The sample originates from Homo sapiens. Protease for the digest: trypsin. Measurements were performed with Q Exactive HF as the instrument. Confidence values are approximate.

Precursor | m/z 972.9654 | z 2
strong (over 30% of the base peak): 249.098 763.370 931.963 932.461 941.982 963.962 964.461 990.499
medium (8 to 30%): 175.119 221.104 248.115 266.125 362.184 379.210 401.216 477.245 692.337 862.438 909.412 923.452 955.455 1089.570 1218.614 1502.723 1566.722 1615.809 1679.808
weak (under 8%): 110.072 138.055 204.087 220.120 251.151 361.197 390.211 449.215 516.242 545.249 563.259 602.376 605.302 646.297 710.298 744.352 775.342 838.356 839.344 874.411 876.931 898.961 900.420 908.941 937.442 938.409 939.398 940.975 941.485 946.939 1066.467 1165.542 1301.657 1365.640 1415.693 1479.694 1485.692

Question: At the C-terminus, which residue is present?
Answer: R, that is, arginine.

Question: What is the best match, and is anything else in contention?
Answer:
1) QHLSNM[+15.9949]EVQVASQSSQR | 0.99

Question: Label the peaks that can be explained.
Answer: 110.072 imm(H); 175.119 y1; 248.115 b2-H2O; 249.098 b2-NH3; 251.151 int(HL); 266.125 b2; 361.197 b3-H2O; 362.184 b3-NH3; 379.210 b3; 390.211 y3; 449.215 b4-NH3; 477.245 y4; 563.259 b5-NH3; 605.302 y5; 692.337 y6; 710.298 b6-NH3; 763.370 y7; 838.356 b7-H2O; 839.344 b7-NH3; 862.438 y8; 876.931 y16-CH4SO++; 900.420 y16-NH3++; 908.941 y16++; 938.409 b8-NH3; 963.962 precursor-H2O++; 964.461 precursor-NH3++; 990.499 y9; 1066.467 b9-NH3; 1089.570 y10; 1165.542 b10-NH3; 1218.614 y11; 1301.657 y12-CH4SO; 1365.640 y12; 1415.693 y13-CH4SO; 1479.694 y13; 1502.723 y14-CH4SO; 1566.722 y14; 1615.809 y15-CH4SO; 1679.808 y15

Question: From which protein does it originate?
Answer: Nucleoprotein TPR (TPR, P12270), residues 906 to 922.

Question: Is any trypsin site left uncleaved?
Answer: There are none.